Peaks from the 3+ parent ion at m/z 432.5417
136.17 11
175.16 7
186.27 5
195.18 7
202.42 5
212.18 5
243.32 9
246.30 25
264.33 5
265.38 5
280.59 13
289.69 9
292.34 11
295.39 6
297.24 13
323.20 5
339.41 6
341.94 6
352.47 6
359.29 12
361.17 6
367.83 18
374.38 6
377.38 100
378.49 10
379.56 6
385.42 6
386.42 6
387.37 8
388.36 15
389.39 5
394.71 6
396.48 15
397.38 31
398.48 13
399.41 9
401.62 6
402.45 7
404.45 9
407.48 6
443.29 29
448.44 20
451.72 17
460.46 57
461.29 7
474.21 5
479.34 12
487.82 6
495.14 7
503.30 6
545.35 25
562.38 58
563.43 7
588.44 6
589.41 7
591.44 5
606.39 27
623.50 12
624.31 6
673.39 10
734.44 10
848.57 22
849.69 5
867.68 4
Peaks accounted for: y(1) = 175.16, y(2) = 246.30, y(3) = 377.38, y(4) = 448.44, y(5) = 562.38, b(2) = 186.27, b(4) = 443.29, b(5) = 606.39, b(6) = 734.44, b(6)(2+) = 367.83, b(7) = 848.57, b(8)(2+) = 460.46, y(5)-NH3 = 545.35, y(6)-NH3 = 673.39, b(3)-NH3 = 297.24, b(5)-NH3 = 589.41, Imm-Y = 136.17, y(3) 13C = 378.49, y(5) 13C = 563.43, b(7) 13C = 849.69
Likeliest peptide: KGQEYQNAMAR, probability 0.99
Modifications: none
Mass error: -4.3 ppm
Explained intensity: 56%
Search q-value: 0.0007
Taxon: Drosophila melanogaster
Precursor neutral mass: 1294.603 Da
Order not shown by the fragments: K1-G2, Q3-E4

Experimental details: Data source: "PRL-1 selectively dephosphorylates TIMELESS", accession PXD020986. The biological material was derived from Drosophila melanogaster. tagged TIM or PER with kinases, plus PRL-1 or PRL-1 dsRNA. Conditions of this sample: strain: S2; material: cells, immunoprecipitated gel band. The proteins were cleaved with trypsin. These are CID spectra acquired on LTQ Orbitrap Elite. The fragment scans are low resolution (about ±0.5 m/z).